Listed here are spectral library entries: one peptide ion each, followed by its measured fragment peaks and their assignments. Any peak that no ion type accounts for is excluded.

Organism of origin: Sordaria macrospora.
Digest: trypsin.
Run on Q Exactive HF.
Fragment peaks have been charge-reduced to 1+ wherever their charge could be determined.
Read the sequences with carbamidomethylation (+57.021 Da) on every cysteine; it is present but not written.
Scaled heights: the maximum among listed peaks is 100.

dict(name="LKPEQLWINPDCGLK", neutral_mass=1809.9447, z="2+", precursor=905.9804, masses=[129.1026, 147.1131, 199.1081, 227.1031, 242.1511, 242.1870, 317.2189, 355.1616, 468.2458, 477.2502, 592.2756, 654.3262, 689.3303, 767.4081, 786.3512, 803.3737, 895.5071, 916.4578, 1008.5861, 1102.5374, 1122.6344, 1215.6208, 1325.6715, 1326.6545, 1334.7133, 1343.6793, 1472.7201, 1552.7535, 1569.7747, 1680.8540, 1697.8708], heights=[65, 6, 9, 21, 4, 9, 6, 62, 30, 33, 4, 22, 61, 15, 6, 62, 5, 52, 4, 70, 5, 30, 6, 8, 3, 13, 7, 8, 100, 4, 18], assignment=["y1-18", "y1", "int. PE-28", "int. PE", "int. QL", "b2", "y3", "int. PEQ", "int. PEQL", "y4", "y5", "int. PEQLW", "y6", "int. PEQLWI", "y7-17", "y7", "b7", "y8", "b8", "y9", "b9", "y10", "y11-18", "y11-17", "b11", "y11", "y12", "y13-17", "y13", "y14-17", "y14"])
Estimated probability: 0.99

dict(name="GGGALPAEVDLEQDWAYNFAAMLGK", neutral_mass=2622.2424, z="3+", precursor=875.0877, masses=[186.1238, 204.1348, 215.1151, 243.1094, 274.1219, 298.1400, 317.2191, 328.1985, 356.1935, 397.2091, 404.1941, 448.2599, 512.2361, 519.2966, 590.3355, 625.3243, 737.4039, 851.4468, 1014.5085, 1085.5470, 1271.6252, 1352.6323, 1386.6538], heights=[10, 42, 39, 75, 13, 39, 43, 74, 45, 30, 11, 38, 47, 35, 34, 25, 39, 55, 100, 68, 23, 30, 17], assignment=["y2-18", "y2", "a4", "b4", "int. AAM", "int. PAE", "y3", "a5", "b5", "int. PAEV", "int. NFAA", "y4", "int. PAEVD", "y5", "y6", "int. PAEVDL", "y7", "y8", "y9", "y10", "y11", "b14", "y12"])
Estimated probability: 0.99